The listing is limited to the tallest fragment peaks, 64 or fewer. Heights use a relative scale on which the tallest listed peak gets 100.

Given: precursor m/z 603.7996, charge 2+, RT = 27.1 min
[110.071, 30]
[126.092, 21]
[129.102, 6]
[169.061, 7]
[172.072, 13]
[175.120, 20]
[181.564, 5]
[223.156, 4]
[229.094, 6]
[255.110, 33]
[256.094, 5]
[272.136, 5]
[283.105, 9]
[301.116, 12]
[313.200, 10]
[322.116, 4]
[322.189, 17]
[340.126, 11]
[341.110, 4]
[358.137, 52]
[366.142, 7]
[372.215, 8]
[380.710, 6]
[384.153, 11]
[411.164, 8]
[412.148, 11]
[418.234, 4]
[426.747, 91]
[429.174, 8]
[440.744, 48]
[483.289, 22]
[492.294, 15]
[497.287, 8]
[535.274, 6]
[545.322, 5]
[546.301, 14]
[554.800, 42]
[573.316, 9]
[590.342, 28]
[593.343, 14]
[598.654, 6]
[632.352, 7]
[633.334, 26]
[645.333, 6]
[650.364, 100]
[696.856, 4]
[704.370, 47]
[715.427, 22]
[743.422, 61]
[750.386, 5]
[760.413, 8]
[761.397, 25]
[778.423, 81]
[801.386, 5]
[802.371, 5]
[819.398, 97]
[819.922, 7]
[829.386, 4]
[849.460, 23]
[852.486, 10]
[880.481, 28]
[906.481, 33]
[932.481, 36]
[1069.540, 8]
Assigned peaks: 175.120: y1, 322.189: y2, 492.294: y3, 593.343: y4, 650.364: y5, 778.423: y6, 849.460: y7, 906.481: y8, 301.116: b3, 358.137: b4, 429.174: b5, 632.352: y5-H2O, 633.334: y5-NH3, 760.413: y6-H2O, 761.397: y6-NH3, 380.710: y6-H2O^2+, 169.061: b2-H2O, 283.105: b3-H2O, 340.126: b4-H2O, 341.110: b4-NH3, 411.164: b5-H2O, 412.148: b5-NH3, 229.094: internal-GNG, 126.092: Imm-K(ac)-NH3
Interpretation: [+42.0106]-SGNGAQGTK[+42.0106]FR (prob. 99%)
Calculated mass: 1205.5789 Da
Mass error: +4.8 ppm
Bond coverage: 8 of 10
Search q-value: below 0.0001
From protein: Large ribosomal subunit protein uL14A (RPL23A, P0CX41)
Residues: 2-12
Precursor neutral mass: 1205.585 Da
Residues the ladder does not order: S1-N3

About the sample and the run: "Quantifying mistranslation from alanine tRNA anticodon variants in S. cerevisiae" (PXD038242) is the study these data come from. Species of origin: Saccharomyces cerevisiae. Sample conditions: material: cells; medium: medium lacking leucine and uracil. Proteolysis was carried out with trypsin. How were the spectra acquired? On Orbitrap Eclipse, using HCD.